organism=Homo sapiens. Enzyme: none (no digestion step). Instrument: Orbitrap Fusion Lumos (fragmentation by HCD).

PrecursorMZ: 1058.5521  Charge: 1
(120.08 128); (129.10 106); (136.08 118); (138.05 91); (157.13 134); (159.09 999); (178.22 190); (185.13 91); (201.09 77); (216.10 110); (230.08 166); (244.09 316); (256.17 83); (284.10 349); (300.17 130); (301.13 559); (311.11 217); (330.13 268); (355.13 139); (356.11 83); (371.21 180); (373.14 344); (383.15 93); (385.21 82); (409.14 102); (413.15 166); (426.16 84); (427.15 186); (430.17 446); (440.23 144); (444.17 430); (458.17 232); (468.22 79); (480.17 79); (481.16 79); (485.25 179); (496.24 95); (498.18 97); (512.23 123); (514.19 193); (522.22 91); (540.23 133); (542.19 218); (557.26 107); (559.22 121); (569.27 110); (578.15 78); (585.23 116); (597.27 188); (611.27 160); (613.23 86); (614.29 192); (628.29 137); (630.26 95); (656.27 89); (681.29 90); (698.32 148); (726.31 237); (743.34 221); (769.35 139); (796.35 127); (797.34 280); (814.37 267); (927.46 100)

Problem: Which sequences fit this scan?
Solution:
* ALWNEEALL | very high

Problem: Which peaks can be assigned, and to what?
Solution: 185.13 b2; 371.21 b3; 485.25 b4; 614.29 b5; 743.34 b6; 814.37 b7; 927.46 b8; 468.22 b4-NH3; 597.27 b5-NH3; 726.31 b6-NH3; 797.34 b7-NH3; 157.13 a2; 330.13 internal EEA; 355.13 internal NEE-H2O; 373.14 internal NEE; 430.17 internal WNE; 444.17 internal NEEA; 559.22 internal WNEE; 159.09 imm(W)

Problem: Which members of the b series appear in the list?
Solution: b2, b3, b4, b5, b6, b7 and b8.

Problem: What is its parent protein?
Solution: Delta(14)-sterol reductase LBR (LBR, Q14739), residues 434 to 442.

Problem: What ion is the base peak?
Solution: m/z: 159.09 | Ion: imm(W) | Description: the immonium ion of tryptophan